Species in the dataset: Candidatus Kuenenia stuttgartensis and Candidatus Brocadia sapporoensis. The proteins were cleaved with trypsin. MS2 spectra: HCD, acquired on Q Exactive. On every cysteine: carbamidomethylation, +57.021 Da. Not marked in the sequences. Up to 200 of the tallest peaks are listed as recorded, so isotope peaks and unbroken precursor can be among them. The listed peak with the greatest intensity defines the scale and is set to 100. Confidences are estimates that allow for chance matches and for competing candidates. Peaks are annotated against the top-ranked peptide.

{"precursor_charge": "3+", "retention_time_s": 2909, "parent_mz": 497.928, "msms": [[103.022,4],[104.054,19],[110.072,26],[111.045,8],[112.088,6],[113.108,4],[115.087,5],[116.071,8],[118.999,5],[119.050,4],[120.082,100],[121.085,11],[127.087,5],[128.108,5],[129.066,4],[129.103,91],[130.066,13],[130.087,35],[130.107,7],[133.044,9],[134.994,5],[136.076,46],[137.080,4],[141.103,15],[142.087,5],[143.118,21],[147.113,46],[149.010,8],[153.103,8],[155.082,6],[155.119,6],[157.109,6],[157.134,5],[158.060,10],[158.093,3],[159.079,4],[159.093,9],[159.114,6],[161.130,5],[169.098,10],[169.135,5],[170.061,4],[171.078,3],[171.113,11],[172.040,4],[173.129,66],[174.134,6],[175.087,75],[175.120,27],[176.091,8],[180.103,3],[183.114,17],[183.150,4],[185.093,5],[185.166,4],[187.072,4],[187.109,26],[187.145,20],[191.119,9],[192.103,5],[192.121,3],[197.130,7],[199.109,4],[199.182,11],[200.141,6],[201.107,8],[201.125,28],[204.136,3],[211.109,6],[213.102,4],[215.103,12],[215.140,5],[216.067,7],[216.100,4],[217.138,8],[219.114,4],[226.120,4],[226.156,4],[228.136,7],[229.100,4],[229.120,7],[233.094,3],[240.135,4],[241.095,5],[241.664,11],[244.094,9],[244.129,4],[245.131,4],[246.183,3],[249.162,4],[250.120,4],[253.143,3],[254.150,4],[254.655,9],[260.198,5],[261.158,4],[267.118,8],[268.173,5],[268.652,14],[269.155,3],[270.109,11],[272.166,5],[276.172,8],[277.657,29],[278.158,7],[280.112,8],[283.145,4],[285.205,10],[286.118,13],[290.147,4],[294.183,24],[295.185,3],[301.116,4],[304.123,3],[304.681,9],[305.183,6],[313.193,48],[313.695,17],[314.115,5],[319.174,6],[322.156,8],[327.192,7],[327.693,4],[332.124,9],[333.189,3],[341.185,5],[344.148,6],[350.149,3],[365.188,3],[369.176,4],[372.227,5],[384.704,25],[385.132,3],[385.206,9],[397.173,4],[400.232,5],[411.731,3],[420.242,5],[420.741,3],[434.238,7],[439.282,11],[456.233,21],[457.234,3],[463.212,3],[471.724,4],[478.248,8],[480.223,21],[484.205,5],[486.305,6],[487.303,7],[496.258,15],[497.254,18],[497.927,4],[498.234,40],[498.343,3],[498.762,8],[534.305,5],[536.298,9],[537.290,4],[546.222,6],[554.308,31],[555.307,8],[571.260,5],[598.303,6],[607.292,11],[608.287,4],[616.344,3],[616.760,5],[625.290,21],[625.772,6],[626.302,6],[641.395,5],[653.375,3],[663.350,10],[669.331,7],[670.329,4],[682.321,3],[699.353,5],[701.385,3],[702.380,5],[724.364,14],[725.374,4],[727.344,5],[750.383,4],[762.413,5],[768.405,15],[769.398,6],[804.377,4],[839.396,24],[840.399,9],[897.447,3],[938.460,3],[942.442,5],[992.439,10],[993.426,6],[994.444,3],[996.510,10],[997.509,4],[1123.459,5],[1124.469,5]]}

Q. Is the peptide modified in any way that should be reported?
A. Yes, it carries oxidation on W10.

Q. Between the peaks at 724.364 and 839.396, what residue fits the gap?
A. The step is 115.032; aspartate (D) has residue mass 115.027 and matches it.

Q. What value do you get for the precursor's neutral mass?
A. (m/z − 1.00728) × 3 = 1490.762 Da.

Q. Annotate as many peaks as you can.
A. 112.088 imm(R-NH3), 120.082 imm(F), 121.085 imm(F) isotope, 129.103 y1-H2O+, 130.087 y1-NH3+, 130.107 y1-H2O+ isotope, 147.113 y1+, 159.093 imm(W), 268.173 b2-NH3+, 268.652 b5-H2O++, 269.155 b5-H2O++ isotope, 270.109 int(PGD), 276.172 y2-H2O+, 277.657 b5++, 278.158 b5++ isotope, 285.205 b2+, 294.183 y2+, 295.185 y2+ isotope, 327.192 b6++, 327.693 b6++ isotope, 344.148 int(DVE), 369.176 int(PGDV), 384.704 b7++, 385.206 b7++ isotope, 434.238 b8++, 439.282 b4+, 478.248 y3-H2O+, 484.205 int(PGDVD), 496.258 y3+, 497.927 prec+++, 536.298 b5-H2O+, 546.222 int(DVEW(ox)), 554.308 b5+, 555.307 b5+ isotope, 607.292 y4-H2O+, 653.375 b6+, 724.364 y5+, 725.374 y5+ isotope, 750.383 b7-H2O+, 768.405 b7+, 839.396 y6+, 840.399 y6+ isotope, 938.460 y7+, 996.510 b9+, 997.509 b9+ isotope

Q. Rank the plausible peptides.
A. RKPGDVDVEW(ox)FK
Conf.: strong

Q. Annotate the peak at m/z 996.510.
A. The ion b9+ accounts for m/z 996.510: the first 9 residues (RKPGDVDVE), charge 1+.

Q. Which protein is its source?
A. Hydroxylamine oxidoreductase (hao, Q1PX48, Kuenenia stuttgartiensis), residues 507 to 518 (not unique: other genes encoding it, 1).